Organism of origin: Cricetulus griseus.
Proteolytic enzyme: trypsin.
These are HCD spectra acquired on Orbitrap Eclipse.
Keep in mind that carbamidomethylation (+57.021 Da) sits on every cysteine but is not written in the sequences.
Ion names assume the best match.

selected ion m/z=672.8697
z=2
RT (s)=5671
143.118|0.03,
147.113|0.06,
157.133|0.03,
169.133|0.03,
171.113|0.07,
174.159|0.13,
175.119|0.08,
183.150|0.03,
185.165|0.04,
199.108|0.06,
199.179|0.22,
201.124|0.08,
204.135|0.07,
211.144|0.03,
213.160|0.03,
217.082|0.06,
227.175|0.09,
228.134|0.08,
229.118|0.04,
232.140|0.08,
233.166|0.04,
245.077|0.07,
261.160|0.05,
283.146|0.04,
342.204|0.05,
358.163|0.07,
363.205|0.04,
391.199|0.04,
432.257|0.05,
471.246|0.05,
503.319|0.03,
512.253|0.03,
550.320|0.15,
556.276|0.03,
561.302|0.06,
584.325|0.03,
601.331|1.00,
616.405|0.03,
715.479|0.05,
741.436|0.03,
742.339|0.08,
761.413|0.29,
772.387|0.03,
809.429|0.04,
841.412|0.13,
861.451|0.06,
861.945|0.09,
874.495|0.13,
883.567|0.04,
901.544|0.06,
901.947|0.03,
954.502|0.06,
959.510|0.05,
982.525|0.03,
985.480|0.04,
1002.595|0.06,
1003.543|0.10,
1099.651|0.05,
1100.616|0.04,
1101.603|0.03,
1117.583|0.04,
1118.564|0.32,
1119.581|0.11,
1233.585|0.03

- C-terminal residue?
  Residue: arginine (R).

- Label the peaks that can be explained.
  175.119  y(1)
432.257  y(4)
561.302  y(5)
761.413  y(7)
874.495  y(8)
1003.543  y(9)
1118.564  y(10)
227.175  b(2)
342.204  b(3)
471.246  b(4)
584.325  b(5)
199.179  a(2)
358.163  internal LDE

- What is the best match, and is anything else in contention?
  * LLDELSLEGVTR (prob. 99%)